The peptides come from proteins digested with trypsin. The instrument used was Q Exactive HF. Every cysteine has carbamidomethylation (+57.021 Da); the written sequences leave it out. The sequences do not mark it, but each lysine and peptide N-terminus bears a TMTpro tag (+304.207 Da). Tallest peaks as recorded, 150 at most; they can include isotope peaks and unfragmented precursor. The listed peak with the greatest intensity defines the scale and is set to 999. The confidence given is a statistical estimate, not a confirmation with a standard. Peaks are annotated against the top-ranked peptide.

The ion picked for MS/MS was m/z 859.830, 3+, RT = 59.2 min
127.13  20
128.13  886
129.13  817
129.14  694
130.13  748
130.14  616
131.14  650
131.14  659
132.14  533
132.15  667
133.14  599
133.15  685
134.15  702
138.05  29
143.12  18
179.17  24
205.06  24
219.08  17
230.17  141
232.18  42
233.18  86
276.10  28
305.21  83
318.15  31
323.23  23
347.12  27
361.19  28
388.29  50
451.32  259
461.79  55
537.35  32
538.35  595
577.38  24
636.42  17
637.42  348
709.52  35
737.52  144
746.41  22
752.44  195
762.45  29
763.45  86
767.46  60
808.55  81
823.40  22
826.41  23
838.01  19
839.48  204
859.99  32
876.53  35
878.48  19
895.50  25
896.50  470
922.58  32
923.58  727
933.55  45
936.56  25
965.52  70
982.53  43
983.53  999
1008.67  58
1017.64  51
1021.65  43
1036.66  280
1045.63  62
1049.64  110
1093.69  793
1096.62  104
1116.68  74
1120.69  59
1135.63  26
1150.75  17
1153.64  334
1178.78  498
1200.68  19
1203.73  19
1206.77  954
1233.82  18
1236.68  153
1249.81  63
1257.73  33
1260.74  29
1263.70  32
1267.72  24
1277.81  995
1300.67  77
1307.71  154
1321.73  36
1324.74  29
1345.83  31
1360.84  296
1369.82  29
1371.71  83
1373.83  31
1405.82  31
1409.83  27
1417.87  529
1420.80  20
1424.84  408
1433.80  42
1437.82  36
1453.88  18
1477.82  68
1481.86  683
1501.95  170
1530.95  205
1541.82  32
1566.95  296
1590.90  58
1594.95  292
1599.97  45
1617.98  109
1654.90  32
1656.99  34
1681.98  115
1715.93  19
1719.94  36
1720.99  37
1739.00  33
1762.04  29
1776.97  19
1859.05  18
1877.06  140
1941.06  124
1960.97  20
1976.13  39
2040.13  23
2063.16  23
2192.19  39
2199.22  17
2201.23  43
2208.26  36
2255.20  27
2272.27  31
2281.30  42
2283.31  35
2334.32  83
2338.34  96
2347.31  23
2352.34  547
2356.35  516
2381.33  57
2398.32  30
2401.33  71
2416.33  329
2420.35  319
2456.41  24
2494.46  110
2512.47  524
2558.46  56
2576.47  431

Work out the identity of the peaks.
127.13 reporter | 128.13 reporter | 129.13 reporter | 129.14 reporter | 130.13 reporter | 130.14 reporter | 131.14 reporter | 131.14 reporter | 132.14 reporter | 132.15 reporter | 133.14 reporter | 133.15 reporter | 134.15 reporter | 205.06 M(+15.99)G internal | 219.08 AM(+15.99) internal | 276.10 AM(+15.99)G internal | 305.21 cleaved tag | 318.15 M(+15.99)GI internal | 347.12 SGSD internal | 451.32 y1 | 538.35 y2 | 637.42 y3 | 709.52 a1 | 737.52 b1 | 752.44 y4 | 808.55 b2 | 839.48 y5 | 896.50 y6 | 923.58 b3 | 965.52 y7-H2O | 983.53 y7 | 1008.67 a4 | 1036.66 b4 | 1093.69 b5 | 1096.62 y8 | 1135.63 y9-H2O | 1153.64 y9 | 1178.78 a6 | 1206.77 b6 | 1236.68 y10-CH4SO | 1249.81 a7 | 1277.81 b7 | 1300.67 y10 | 1307.71 y11-CH4SO | 1360.84 b8-CH4SO | 1371.71 y11 | 1417.87 b9-CH4SO | 1420.80 y12-CH4SO | 1424.84 b8 | 1453.88 a9 | 1477.82 y13-CH4SO | 1481.86 b9 | 1530.95 b10-CH4SO | 1541.82 y13 | 1566.95 a10 | 1590.90 y14-CH4SO | 1594.95 b10 | 1617.98 b11-CH4SO | 1654.90 y14 | 1681.98 b11 | 1720.99 b12-H2O | 1739.00 b12 | 1762.04 b13-CH4SO | 1776.97 y16-CH4SO | 1877.06 b14-CH4SO | 1941.06 b14 | 1976.13 b15-CH4SO | 2040.13 b15 | 2063.16 b16-CH4SO

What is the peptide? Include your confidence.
{"KADIGIAM(+15.99)GISGSDVSK": "99%"}

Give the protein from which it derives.
Sodium/potassium-transporting ATPase subunit alpha-2 (Atp1a2, P06686), residues 724 to 740.

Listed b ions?
b1, b2, b3, b4, b5, b6, b7, b8, b9, b10, b11, b12, b14 and b15.